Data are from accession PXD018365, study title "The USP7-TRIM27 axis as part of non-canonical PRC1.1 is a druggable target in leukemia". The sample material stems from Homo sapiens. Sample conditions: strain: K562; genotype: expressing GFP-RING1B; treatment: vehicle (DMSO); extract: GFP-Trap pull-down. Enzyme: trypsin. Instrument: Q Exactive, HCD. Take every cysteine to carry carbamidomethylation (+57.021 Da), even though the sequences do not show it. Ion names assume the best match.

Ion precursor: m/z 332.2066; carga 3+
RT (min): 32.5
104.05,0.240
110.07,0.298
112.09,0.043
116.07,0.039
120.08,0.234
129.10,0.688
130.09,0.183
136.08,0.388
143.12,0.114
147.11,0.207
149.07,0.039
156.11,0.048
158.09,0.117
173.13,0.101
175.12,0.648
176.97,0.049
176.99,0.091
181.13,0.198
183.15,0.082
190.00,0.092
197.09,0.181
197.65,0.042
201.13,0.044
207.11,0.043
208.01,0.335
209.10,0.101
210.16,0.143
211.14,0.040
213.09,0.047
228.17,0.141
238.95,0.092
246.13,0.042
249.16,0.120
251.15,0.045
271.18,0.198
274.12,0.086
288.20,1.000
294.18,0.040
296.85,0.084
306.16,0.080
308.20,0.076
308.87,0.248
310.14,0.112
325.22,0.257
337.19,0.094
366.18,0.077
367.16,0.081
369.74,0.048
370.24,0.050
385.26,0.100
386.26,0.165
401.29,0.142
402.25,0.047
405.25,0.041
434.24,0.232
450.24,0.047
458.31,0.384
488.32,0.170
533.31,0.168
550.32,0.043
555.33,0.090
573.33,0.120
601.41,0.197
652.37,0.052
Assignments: 112.09 immonium R-NH3; 158.09 y_1-NH3; 175.12 y_1; 210.16 b_2-H2O; 211.14 b_2-NH3; 228.17 b_2; 271.18 y_2-NH3; 288.20 y_2; 294.18 internal VPP; 308.20 b_3-NH3; 310.14 internal PPD; 325.22 b_3; 367.16 internal PPDG; 401.29 y_3; 405.25 b_4-NH3; 458.31 y_4; 555.33 y_5-H2O; 573.33 y_5; 652.37 y_6-H2O
Candidates, best first:
- KVPPDGLLR (almost certain, 99%)
Mods: none | Formula: C45H79N13O12 | Calculated monoisotopic mass: 993.5971 Da | Precursor error: +0.9 ppm | Intensity explained: 38% | Bond coverage: 7 of 8 | From protein: Lysine-specific demethylase 2B (KDM2B, Q8NHM5) | Measured neutral mass: 993.598 Da | Order taken from the database: K1-V2